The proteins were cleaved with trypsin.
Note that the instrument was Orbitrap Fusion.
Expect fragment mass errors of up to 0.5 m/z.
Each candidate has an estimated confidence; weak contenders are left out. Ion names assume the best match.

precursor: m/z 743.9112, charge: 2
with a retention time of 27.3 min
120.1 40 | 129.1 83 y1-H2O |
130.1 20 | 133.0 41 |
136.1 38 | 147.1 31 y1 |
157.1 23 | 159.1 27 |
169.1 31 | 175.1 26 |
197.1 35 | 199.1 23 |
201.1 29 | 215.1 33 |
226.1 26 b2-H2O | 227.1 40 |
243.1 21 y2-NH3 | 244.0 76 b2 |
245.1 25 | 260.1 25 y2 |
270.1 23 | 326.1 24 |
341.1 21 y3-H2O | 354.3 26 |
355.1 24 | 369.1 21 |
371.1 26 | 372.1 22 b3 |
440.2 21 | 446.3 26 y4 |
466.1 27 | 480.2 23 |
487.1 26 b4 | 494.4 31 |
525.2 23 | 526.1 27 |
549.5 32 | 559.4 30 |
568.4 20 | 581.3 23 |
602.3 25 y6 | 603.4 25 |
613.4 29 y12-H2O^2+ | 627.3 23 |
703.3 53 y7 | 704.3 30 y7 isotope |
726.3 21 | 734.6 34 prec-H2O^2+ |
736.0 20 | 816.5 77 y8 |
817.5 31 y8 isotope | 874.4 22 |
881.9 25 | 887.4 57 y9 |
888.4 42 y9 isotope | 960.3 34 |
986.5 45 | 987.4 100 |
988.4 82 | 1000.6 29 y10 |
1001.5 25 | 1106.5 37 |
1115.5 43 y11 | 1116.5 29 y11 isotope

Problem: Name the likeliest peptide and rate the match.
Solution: DQQDLAITGVSVLK [confident, 99%]